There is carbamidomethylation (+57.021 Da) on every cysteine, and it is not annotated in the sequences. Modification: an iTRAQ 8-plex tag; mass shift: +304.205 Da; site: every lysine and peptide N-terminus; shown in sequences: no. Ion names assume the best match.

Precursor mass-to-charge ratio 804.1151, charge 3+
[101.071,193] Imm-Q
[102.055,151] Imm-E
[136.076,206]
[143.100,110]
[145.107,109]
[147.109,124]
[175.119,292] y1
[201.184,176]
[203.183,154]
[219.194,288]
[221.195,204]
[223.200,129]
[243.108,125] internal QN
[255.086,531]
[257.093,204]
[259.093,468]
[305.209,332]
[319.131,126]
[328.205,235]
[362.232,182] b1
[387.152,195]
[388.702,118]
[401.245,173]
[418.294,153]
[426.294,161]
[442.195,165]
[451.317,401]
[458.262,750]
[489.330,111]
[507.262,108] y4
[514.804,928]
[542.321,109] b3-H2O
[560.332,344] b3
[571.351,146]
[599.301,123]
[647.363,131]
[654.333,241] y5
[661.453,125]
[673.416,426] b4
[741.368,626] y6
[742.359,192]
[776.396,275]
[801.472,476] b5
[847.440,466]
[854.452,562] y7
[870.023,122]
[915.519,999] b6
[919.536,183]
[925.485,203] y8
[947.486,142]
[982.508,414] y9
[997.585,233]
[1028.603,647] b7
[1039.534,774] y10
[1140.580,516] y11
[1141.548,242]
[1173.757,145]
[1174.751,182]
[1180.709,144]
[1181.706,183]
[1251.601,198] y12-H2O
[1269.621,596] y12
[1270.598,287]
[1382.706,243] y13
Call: GPTLQNLLETGGALSFNFAR (confidence 0.90)
Modifications: only the fixed ones | Theoretical neutral mass: 2409.2959 Da | Mass error: +11.4 ppm | Intensity explained: 46% | Cleavages seen: 16 of 19 | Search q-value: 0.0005 | Source protein: Protein kinase domain-containing protein (PHATRDRAFT_43486, B7FSD9) | Position in protein: 108-127 | Protein's organism: Phaeodactylum tricornutum | Stretches of unproven order: P2-T3, N17-A19

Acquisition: organism=Phaeodactylum tricornutum. The sample: material: cells. Protein cleavage by trypsin. MS/MS acquired on LTQ Orbitrap Velos.